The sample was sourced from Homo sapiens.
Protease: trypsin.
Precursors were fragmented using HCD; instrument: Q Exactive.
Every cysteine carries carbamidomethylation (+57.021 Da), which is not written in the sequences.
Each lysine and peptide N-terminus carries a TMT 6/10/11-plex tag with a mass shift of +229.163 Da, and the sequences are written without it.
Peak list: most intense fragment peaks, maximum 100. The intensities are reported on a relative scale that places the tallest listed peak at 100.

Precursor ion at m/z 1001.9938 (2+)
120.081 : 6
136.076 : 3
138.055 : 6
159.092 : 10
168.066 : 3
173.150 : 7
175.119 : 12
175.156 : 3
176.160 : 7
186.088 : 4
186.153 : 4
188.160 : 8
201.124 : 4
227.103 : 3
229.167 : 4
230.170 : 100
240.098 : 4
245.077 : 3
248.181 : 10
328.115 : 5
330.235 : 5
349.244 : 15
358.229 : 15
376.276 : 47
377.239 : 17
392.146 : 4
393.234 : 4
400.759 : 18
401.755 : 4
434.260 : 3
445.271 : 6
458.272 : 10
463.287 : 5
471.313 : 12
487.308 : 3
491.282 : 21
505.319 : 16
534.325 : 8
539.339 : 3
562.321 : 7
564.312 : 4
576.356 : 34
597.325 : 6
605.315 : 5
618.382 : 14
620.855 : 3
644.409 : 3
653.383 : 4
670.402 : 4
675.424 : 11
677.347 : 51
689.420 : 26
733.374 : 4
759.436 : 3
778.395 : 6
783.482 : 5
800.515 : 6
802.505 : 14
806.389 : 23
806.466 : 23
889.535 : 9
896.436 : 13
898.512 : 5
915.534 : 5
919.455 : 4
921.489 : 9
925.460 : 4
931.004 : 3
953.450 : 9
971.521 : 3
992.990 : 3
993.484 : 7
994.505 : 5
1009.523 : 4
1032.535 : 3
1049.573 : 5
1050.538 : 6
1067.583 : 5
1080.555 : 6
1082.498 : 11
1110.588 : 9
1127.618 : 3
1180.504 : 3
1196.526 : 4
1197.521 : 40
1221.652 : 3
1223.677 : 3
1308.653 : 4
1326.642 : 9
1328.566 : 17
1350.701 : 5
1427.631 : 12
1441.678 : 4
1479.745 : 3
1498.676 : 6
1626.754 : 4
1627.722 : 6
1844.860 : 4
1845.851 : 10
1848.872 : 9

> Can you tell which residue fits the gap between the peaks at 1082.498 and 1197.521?
Measured gap 115.023 versus residue mass 115.027: a match to aspartate (D).

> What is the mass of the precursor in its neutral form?
Result 2001.973 Da; calc: (m/z − 1.00728) × 2.

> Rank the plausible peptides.
FNADEFEDMVAEK
Confidence: 0.99

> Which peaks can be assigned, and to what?
mz,ion
376.276,y1
505.319,y2
576.356,y3
675.424,y4
806.466,y5
921.489,y6
1050.538,y7
1326.642,y9
1441.678,y10
1626.754,y12
377.239,b1
491.282,b2
562.321,b3
677.347,b4
806.389,b5
953.450,b6
1082.498,b7
1197.521,b8
1328.566,b9
1427.631,b10
1498.676,b11
1627.722,b12
487.308,y2-18
1180.504,b8-17
349.244,a1
463.287,a2
534.325,a3
778.395,a5
925.460,a6
992.990,p-18(2+)
993.484,p-17(2+)
186.088,internal NA
245.077,internal DE
392.146,internal DEF
120.081,F immonium
230.170,intact tag

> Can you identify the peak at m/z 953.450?
m/z 953.450, ion b6, the first 6 residues (FNADEF), charge 1+.